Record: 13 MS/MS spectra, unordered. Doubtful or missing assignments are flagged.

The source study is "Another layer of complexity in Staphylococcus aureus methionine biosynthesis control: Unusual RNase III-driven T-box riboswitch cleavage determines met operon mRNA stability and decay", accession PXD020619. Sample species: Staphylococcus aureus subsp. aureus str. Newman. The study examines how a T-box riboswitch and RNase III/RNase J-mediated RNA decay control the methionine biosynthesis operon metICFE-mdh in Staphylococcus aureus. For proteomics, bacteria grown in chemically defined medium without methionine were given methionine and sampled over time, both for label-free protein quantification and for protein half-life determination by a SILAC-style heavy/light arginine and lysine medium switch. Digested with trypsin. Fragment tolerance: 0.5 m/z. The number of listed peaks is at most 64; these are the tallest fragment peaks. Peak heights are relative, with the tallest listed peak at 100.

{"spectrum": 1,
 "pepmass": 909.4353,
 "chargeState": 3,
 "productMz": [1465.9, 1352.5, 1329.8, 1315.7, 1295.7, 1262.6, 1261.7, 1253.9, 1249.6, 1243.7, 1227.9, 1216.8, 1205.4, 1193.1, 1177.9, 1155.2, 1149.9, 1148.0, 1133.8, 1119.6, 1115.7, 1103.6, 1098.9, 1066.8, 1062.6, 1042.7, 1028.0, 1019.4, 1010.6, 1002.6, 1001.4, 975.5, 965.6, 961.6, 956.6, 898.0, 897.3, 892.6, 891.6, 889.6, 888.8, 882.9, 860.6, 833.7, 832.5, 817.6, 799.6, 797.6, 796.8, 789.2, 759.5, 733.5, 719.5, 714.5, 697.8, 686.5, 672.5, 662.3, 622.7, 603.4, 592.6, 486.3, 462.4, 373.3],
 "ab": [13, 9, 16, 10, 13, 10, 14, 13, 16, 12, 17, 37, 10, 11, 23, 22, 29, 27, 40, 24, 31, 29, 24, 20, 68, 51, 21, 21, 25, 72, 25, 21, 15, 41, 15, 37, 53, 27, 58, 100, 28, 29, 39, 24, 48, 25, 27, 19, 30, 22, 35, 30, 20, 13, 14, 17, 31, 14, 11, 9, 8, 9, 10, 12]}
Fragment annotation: -
Interpretation: no peptide assigned

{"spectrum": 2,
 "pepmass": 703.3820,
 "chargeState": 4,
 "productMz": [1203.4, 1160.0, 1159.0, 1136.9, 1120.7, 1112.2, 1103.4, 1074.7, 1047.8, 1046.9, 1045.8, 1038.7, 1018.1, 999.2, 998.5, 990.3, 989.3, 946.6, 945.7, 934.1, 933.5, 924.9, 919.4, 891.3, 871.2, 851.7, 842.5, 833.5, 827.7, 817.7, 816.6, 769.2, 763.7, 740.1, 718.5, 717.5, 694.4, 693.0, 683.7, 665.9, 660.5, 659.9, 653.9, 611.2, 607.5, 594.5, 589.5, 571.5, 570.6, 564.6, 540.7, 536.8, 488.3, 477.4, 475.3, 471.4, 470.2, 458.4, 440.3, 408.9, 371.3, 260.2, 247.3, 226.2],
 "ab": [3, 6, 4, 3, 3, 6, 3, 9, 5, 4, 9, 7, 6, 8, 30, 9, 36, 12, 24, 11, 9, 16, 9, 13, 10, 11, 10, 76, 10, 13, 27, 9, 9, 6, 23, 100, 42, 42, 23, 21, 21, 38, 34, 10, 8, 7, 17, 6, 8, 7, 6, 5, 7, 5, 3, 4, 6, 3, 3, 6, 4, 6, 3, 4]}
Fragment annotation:
717.5  y7
833.5  y22(3+)
989.3  b17-H2O(2+)
998.5  b17(2+)
816.6  y8
945.7  y9
718.5  y7 iso1
660.5  y6
665.9  b17(3+)
589.5  y5
817.7  y8 iso1
946.6  y9 iso1
871.2  y23(3+)
933.5  b16(2+)
1074.7  y10
594.5  y11(2+)
488.3  y4
1038.7  b18-H2O(2+)
260.2  y2
408.9  y8(2+)
1047.8  b18(2+)
371.3  y3-H2O
1136.9  y20(2+)
Interpretation: EALPKEEAEKLKEQLEEVGATVEIK
Match confidence: 0.50
Close rivals: EALPKEEAEKLKEQLEEVGATVELK [0.50]

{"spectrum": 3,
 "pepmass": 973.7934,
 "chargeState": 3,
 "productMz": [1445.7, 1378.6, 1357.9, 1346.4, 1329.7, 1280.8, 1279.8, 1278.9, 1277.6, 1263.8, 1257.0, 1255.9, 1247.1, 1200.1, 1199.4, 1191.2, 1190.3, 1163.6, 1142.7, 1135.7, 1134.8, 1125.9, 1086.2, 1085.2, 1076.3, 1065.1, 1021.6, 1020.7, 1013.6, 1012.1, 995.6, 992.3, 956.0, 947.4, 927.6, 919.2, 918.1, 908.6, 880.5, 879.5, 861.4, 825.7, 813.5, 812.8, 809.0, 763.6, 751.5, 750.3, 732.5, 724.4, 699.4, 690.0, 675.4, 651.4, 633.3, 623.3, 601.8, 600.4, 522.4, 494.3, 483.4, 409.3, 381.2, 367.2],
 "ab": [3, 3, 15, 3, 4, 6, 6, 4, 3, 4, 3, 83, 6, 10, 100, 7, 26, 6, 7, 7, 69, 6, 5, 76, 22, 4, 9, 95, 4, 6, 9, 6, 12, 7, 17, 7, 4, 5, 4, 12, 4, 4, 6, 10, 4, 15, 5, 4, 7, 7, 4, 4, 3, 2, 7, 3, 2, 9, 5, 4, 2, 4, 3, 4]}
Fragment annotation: -
Interpretation: unknown

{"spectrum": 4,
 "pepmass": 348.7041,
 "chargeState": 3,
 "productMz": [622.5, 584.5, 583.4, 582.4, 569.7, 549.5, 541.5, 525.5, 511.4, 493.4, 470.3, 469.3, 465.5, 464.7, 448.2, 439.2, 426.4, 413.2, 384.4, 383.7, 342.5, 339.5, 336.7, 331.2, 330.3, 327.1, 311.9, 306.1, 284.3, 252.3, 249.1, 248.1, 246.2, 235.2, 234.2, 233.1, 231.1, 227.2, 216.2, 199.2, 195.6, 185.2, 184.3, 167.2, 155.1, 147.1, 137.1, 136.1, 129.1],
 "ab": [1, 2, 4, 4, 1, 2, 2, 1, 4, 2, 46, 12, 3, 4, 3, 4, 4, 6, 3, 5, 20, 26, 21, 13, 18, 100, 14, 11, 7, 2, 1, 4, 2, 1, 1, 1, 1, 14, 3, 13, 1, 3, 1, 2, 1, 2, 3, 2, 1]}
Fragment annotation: -
Interpretation: no peptide assigned

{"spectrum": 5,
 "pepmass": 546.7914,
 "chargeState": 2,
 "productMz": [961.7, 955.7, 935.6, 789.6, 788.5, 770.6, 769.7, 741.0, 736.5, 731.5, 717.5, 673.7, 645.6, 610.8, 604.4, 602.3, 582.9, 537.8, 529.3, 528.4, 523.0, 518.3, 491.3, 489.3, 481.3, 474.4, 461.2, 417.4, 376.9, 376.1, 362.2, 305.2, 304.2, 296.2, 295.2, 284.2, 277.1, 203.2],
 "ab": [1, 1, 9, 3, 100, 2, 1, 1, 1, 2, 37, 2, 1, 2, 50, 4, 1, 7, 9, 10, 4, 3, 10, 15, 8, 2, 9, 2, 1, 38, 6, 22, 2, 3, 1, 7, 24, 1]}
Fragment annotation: -
Interpretation: unknown

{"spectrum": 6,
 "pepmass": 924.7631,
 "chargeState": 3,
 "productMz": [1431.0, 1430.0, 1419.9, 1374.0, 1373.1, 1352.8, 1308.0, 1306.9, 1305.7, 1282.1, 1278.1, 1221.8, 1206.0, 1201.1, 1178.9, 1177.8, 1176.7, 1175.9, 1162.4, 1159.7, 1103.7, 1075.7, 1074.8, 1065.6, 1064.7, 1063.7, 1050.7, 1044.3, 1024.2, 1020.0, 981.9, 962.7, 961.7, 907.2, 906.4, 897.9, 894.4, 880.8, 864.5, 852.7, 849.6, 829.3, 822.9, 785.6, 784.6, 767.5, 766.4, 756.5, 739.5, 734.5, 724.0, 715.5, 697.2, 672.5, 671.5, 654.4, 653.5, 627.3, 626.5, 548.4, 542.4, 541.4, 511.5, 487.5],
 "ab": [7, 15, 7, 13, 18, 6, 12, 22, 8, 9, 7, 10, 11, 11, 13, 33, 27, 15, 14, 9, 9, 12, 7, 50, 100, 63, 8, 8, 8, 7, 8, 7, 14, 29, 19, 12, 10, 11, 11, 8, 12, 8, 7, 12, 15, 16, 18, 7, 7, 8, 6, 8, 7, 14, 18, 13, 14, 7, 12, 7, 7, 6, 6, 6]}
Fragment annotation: -
Interpretation: no confident match

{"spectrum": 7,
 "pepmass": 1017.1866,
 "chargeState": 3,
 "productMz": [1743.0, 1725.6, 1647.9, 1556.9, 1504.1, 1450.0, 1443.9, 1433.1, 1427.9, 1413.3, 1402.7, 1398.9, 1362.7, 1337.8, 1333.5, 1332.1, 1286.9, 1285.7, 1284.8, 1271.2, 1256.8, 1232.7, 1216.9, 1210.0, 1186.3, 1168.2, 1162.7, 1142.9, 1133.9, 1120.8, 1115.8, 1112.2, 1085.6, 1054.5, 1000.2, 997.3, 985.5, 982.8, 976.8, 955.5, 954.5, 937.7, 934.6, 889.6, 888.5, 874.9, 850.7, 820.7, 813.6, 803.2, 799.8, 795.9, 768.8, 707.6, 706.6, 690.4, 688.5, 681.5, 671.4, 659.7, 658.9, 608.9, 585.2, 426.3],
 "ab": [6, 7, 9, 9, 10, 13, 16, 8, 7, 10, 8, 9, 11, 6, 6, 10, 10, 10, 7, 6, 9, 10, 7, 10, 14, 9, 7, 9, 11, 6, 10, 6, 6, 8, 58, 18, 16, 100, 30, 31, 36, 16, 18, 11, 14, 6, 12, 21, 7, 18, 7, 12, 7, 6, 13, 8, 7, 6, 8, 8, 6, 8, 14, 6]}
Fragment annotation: -
Interpretation: unidentified

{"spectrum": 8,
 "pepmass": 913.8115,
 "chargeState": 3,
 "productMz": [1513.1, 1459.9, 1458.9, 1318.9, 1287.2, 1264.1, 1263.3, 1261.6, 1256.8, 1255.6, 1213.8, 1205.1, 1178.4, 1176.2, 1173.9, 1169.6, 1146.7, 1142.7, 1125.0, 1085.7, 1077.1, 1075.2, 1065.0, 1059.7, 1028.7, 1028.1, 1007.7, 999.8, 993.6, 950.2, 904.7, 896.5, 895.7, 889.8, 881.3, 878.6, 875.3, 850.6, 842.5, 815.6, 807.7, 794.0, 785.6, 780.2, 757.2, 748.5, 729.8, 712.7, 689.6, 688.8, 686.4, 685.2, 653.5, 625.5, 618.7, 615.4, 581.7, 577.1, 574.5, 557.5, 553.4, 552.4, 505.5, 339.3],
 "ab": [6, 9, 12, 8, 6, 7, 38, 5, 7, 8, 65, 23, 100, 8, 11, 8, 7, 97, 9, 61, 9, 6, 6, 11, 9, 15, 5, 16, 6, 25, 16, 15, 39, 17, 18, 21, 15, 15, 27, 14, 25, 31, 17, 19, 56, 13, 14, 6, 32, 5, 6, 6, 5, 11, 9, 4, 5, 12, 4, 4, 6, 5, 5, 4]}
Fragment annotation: -
Interpretation: unidentified

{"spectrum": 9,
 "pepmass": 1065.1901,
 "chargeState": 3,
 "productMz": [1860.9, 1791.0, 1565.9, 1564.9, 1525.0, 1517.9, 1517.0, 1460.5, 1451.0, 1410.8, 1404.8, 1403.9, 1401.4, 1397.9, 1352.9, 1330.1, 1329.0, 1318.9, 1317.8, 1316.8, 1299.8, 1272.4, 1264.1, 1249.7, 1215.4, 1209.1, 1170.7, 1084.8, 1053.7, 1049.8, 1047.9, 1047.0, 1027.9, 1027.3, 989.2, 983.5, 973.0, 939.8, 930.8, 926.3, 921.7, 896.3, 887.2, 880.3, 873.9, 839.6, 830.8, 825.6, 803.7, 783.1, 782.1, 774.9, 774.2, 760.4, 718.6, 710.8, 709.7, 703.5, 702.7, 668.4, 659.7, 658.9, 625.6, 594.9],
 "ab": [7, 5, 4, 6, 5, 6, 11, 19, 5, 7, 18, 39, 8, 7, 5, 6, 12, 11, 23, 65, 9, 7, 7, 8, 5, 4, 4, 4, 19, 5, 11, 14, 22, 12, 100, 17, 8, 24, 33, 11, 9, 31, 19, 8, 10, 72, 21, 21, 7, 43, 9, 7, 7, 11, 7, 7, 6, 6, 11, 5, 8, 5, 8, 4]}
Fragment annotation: -
Interpretation: not identified

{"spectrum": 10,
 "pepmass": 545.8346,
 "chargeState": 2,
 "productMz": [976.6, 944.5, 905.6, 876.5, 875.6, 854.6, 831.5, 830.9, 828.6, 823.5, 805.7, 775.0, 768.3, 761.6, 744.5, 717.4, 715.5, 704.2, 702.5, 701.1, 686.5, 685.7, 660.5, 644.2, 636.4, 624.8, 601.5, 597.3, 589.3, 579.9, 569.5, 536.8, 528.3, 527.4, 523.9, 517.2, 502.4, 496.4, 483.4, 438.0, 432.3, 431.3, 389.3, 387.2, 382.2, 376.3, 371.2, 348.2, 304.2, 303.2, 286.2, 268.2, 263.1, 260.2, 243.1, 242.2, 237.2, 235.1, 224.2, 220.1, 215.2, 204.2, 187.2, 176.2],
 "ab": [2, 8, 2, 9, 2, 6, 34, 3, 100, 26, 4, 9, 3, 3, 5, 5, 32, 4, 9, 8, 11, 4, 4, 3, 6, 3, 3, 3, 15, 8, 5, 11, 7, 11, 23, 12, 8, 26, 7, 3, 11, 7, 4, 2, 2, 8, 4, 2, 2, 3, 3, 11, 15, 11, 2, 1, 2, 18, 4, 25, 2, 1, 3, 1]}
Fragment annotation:
831.5  b8
589.3  y6
536.8  p-H2O(2+)
260.2  y2
944.5  b9
502.4  b4
431.3  y4
660.5  b6
242.2  y2-H2O
Interpretation: FLLKGTGNLK
Match confidence: 0.70
Close rivals: n/a

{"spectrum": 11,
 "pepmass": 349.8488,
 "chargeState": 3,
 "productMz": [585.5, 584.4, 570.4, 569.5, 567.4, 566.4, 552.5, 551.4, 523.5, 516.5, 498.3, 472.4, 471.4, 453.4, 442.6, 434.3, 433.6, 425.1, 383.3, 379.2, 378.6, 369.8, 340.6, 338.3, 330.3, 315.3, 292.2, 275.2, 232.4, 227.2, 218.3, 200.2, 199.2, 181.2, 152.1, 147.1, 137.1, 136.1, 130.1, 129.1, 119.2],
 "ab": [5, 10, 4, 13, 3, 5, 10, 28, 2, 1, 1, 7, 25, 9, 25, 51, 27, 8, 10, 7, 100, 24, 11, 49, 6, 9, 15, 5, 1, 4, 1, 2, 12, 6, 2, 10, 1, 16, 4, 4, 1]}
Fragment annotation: -
Interpretation: unassigned

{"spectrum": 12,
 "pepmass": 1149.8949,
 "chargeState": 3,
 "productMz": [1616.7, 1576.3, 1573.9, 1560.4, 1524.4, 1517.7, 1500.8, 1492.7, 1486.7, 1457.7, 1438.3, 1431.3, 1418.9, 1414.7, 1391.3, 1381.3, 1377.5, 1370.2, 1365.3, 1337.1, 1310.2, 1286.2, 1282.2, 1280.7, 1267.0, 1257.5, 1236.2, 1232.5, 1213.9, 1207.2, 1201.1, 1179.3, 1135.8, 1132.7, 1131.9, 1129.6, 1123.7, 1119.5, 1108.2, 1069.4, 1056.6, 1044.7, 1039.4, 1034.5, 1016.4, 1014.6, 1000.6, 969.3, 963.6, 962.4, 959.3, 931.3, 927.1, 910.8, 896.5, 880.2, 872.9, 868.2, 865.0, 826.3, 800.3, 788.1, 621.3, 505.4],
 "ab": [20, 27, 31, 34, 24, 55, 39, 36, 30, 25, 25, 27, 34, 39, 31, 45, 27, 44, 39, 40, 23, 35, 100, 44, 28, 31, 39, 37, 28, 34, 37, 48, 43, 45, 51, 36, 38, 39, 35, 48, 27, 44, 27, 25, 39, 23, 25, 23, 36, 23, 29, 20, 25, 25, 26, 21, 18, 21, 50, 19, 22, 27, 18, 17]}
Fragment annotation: -
Interpretation: unassigned

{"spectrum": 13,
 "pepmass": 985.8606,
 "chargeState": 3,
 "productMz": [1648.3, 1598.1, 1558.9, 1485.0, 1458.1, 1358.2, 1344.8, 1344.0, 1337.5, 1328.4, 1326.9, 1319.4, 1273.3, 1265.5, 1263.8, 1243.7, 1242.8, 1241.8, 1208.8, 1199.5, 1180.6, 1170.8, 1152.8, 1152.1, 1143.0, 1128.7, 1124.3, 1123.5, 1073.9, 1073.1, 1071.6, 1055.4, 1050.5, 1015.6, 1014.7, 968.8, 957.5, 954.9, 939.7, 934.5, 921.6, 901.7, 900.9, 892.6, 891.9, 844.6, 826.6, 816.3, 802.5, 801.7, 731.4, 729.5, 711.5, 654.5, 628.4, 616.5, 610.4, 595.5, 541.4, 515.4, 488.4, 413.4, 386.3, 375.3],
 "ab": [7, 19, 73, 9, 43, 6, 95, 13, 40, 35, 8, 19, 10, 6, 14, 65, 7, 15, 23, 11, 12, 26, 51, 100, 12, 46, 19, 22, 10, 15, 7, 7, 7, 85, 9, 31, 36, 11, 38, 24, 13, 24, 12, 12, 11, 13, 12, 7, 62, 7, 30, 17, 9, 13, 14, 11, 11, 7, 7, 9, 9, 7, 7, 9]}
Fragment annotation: -
Interpretation: unknown